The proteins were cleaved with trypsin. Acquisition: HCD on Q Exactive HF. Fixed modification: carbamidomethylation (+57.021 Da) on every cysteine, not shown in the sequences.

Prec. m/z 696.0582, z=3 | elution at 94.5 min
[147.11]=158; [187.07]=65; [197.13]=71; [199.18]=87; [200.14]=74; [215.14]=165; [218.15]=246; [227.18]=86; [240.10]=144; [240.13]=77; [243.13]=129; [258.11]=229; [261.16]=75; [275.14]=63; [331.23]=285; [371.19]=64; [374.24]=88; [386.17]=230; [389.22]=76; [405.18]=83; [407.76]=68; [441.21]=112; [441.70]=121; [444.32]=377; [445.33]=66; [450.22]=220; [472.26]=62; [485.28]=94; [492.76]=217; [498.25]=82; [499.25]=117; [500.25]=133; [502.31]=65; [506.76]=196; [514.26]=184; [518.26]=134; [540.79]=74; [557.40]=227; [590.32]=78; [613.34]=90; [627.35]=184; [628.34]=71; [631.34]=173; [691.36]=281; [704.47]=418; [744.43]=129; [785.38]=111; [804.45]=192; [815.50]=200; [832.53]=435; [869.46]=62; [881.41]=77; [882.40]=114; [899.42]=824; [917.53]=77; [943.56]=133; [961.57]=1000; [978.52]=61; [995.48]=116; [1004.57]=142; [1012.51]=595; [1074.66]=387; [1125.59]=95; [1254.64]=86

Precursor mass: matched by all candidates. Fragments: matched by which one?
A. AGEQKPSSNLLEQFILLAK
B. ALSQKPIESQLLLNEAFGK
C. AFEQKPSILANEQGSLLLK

A
The number of matched b and y ions is 19 for A, 2 for B and 1 for C.

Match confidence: 99%
Interpreted peaks:
* 147.11 = y1
* 187.07 = int(GE)
* 199.18 = int(LL-28)
* 200.14 = y2-18
* 215.14 = int(LE-28)
* 218.15 = y2
* 227.18 = int(LL)
* 240.10 = b3-18
* 243.13 = int(LE)
* 258.11 = b3
* 261.16 = int(FI)
* 331.23 = y3
* 371.19 = int(LEQ)
* 374.24 = int(FIL)
* 386.17 = b4
* 389.22 = int(QFI)
* 405.18 = int(EQF)
* 441.21 = b9-18^2
* 441.70 = b9-17^2
* 444.32 = y4
* 450.22 = b9^2
* 498.25 = b10-17^2
* 499.25 = int(PSSNL)
* 502.31 = int(QFIL)
* 506.76 = b10^2
* 514.26 = b5
* 518.26 = int(LEQF)
* 557.40 = y5
* 704.47 = y6
* 785.38 = b8
* 815.50 = y7-17
* 832.53 = y7
* 869.46 = b16-18^2
* 881.41 = b9-18
* 882.40 = b9-17
* 899.42 = b9
* 943.56 = y8-18
* 961.57 = y8
* 995.48 = b10-17
* 1012.51 = b10
* 1074.66 = y9
* 1125.59 = b11
* 1254.64 = b12